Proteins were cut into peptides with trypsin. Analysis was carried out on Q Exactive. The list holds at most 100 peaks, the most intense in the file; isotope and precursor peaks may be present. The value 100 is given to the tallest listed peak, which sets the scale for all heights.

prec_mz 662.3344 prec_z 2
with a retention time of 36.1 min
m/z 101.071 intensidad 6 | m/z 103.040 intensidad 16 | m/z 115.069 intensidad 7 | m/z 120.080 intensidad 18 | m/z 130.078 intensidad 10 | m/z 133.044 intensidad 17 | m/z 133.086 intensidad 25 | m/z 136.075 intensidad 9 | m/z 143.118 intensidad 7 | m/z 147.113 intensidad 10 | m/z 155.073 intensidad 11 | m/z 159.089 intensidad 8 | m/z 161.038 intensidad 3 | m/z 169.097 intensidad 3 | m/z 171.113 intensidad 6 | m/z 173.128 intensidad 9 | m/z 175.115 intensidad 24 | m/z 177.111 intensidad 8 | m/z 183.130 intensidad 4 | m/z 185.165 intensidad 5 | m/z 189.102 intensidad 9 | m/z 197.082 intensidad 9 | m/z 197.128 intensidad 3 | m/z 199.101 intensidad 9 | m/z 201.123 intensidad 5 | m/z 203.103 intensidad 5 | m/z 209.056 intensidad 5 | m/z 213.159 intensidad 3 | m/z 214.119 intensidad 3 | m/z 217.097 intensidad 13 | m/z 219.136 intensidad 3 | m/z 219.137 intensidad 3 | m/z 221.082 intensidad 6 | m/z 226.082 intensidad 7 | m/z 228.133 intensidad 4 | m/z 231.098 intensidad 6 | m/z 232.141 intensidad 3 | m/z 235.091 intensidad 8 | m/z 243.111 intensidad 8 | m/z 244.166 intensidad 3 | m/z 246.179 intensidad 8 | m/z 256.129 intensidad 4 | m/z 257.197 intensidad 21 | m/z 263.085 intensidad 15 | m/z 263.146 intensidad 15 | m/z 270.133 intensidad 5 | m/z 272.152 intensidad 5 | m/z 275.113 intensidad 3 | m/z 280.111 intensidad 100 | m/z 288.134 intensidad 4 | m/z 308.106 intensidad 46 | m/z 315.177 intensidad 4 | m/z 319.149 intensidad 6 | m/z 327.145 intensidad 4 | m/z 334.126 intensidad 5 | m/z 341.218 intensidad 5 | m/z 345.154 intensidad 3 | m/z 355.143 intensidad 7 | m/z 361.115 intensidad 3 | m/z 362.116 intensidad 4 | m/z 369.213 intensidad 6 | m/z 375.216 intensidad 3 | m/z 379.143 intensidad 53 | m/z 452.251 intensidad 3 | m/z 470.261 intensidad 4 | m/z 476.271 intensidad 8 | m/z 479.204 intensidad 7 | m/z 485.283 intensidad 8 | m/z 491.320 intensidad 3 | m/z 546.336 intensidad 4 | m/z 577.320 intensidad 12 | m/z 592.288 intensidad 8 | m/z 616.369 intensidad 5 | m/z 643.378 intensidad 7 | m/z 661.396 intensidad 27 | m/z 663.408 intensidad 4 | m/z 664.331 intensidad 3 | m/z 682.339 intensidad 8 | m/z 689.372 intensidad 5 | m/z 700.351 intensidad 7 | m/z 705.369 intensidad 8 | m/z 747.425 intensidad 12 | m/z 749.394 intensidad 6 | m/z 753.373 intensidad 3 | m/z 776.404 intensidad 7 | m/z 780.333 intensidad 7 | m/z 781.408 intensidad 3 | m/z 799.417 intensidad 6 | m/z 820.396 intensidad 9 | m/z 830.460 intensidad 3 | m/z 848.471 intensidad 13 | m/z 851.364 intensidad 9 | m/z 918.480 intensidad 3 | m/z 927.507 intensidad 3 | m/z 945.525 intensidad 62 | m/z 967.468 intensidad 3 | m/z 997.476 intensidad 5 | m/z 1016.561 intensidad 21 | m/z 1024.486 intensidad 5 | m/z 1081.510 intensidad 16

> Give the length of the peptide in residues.
The peptide has 12 residues.

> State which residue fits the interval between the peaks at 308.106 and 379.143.
Subtraction gives 71.037, which matches the residue mass of alanine (A) (71.037).

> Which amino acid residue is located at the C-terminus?
Lysine [K].

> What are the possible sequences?
C[Carbamidomethyl]FAPTGLTTEVK
P(correct): 0.99
Other contenders: n/a

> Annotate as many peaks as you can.
F immonium 120.08, a1+ 133.04, internal GL-CO 143.12, y1+ 147.11, internal AP 169.10, internal GL 171.11, internal TT 203.10, internal TE 231.10, y2+ 246.18, internal PTG 256.13, a2+ 280.11, b2+ 308.11, internal PTGL 369.21, b3+ 379.14, internal PTGLT 470.26, y4+ 476.27, y5+ 577.32, y7+ 747.43, y8-H2O+ 830.46, y8+ 848.47, y9-H2O+ 927.51, y9+ 945.53, y10+ 1016.56

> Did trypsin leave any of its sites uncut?
None present.

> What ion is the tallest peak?
The peak at m/z 280.111 is a2+: the first 2 residues (CF), charge 1+, minus CO.